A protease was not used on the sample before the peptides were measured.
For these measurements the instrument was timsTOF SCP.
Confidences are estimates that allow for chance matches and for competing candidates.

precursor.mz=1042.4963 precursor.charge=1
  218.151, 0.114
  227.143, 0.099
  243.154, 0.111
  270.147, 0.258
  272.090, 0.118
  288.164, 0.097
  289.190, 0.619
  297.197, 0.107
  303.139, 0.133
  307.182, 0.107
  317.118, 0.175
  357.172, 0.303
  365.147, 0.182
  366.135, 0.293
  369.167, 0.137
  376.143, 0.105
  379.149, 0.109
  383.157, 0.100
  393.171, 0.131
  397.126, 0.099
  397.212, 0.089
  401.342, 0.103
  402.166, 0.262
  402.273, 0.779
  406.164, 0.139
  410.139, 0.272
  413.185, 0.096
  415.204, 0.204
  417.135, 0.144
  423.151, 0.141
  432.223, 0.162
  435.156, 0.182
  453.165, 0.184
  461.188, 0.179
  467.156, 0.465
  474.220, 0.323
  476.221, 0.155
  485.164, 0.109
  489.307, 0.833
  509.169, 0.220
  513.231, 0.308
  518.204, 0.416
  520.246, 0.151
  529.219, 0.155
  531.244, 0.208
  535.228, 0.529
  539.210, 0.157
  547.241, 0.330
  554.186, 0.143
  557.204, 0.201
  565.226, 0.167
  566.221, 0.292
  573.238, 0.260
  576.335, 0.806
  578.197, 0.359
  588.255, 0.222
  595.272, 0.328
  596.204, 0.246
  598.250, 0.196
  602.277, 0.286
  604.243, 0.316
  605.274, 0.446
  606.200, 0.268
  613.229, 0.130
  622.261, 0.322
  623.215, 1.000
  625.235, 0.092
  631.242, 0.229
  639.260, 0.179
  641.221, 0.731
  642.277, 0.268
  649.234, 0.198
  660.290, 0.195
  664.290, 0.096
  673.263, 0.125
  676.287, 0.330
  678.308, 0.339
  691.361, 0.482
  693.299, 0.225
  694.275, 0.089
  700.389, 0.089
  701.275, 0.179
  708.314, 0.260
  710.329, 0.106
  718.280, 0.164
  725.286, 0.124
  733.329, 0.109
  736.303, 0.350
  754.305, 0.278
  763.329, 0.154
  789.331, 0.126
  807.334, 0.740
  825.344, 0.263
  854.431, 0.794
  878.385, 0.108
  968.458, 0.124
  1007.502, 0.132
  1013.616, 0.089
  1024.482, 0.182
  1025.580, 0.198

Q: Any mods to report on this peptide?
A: No modification to report.

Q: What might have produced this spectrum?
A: GMYDSSLAAK
Estimated confidence: 0.99

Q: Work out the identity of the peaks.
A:
* 218.15 = y2
* 289.19 = y3
* 402.27 = y4
* 489.31 = y5
* 576.34 = y6
* 691.36 = y7
* 854.43 = y8
* 467.16 = b4
* 554.19 = b5
* 641.22 = b6
* 754.31 = b7
* 825.34 = b8
* 968.46 = y9-NH3
* 623.22 = b6-H2O
* 736.30 = b7-H2O
* 807.33 = b8-H2O
* 878.39 = b9-H2O
* 613.23 = a6
* 1024.48 = precursor-H2O
* 366.14 = internal YDS
* 410.14 = internal MYD
* 453.17 = internal YDSS

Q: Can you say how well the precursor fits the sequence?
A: The calculated m/z is 1042.4874, so the error is +8.6 ppm.